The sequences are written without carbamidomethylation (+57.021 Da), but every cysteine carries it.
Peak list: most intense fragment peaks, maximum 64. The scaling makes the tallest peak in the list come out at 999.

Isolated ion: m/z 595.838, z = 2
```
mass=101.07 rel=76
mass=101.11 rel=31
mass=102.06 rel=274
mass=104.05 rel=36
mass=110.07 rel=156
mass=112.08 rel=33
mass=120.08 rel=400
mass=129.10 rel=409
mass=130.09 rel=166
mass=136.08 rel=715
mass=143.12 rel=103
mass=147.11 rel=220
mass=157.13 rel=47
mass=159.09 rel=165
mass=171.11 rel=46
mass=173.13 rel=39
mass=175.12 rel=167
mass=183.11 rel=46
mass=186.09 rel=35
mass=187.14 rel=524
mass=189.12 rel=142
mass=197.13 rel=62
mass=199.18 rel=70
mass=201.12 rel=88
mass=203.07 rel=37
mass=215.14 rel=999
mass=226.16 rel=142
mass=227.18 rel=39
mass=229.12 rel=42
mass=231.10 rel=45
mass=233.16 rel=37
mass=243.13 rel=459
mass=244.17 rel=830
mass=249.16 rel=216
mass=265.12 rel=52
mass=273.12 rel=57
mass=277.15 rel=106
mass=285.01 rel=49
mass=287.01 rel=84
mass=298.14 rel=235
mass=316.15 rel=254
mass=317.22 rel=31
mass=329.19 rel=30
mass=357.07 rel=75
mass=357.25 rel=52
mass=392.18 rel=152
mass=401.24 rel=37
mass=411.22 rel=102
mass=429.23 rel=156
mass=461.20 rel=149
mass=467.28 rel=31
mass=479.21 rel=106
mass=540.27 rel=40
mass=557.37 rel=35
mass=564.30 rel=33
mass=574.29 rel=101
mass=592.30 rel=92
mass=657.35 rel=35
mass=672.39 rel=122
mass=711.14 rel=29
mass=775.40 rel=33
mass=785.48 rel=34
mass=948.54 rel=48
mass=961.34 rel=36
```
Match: LEYIDSLIPK
Confidence: 0.99
Not ruled out: none found
Monoisotopic mass: 1189.6594 Da; Share of listed intensity explained: 59%; Bonds covered: 7 of 9; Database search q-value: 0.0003; Measured neutral mass: 1189.661 Da
Identified fragments:
```
mass=101.07 rel=76 ion=n/a
mass=101.11 rel=31 ion=imm. K
mass=102.06 rel=274 ion=imm. E
mass=104.05 rel=36 ion=n/a
mass=110.07 rel=156 ion=n/a
mass=112.08 rel=33 ion=n/a
mass=120.08 rel=400 ion=n/a
mass=129.10 rel=409 ion=y1-H2O
mass=130.09 rel=166 ion=y1-NH3
mass=136.08 rel=715 ion=imm. Y
mass=143.12 rel=103 ion=n/a
mass=147.11 rel=220 ion=y1
mass=157.13 rel=47 ion=n/a
mass=159.09 rel=165 ion=n/a
mass=171.11 rel=46 ion=n/a
mass=173.13 rel=39 ion=n/a
mass=175.12 rel=167 ion=n/a
mass=183.11 rel=46 ion=n/a
mass=186.09 rel=35 ion=n/a
mass=187.14 rel=524 ion=n/a
mass=189.12 rel=142 ion=n/a
mass=197.13 rel=62 ion=n/a
mass=199.18 rel=70 ion=n/a
mass=201.12 rel=88 ion=n/a
mass=203.07 rel=37 ion=n/a
mass=215.14 rel=999 ion=a2
mass=226.16 rel=142 ion=y2-H2O
mass=227.18 rel=39 ion=n/a
mass=229.12 rel=42 ion=n/a
mass=231.10 rel=45 ion=n/a
mass=233.16 rel=37 ion=n/a
mass=243.13 rel=459 ion=b2
mass=244.17 rel=830 ion=y2
mass=249.16 rel=216 ion=n/a
mass=265.12 rel=52 ion=n/a
mass=273.12 rel=57 ion=n/a
mass=277.15 rel=106 ion=n/a
mass=285.01 rel=49 ion=n/a
mass=287.01 rel=84 ion=n/a
mass=298.14 rel=235 ion=int(IDS-H2O)
mass=316.15 rel=254 ion=int(IDS)
mass=317.22 rel=31 ion=n/a
mass=329.19 rel=30 ion=n/a
mass=357.07 rel=75 ion=n/a
mass=357.25 rel=52 ion=y3
mass=392.18 rel=152 ion=int(YID)
mass=401.24 rel=37 ion=n/a
mass=411.22 rel=102 ion=n/a
mass=429.23 rel=156 ion=int(IDSL)
mass=461.20 rel=149 ion=n/a
mass=467.28 rel=31 ion=n/a
mass=479.21 rel=106 ion=int(YIDS)
mass=540.27 rel=40 ion=n/a
mass=557.37 rel=35 ion=y5
mass=564.30 rel=33 ion=n/a
mass=574.29 rel=101 ion=n/a
mass=592.30 rel=92 ion=n/a
mass=657.35 rel=35 ion=n/a
mass=672.39 rel=122 ion=y6
mass=711.14 rel=29 ion=n/a
mass=775.40 rel=33 ion=n/a
mass=785.48 rel=34 ion=y7
mass=948.54 rel=48 ion=y8
mass=961.34 rel=36 ion=n/a
```

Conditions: The sample: material: cell pellet. The proteins underwent trypsin digestion. Instrument of acquisition: Q Exactive.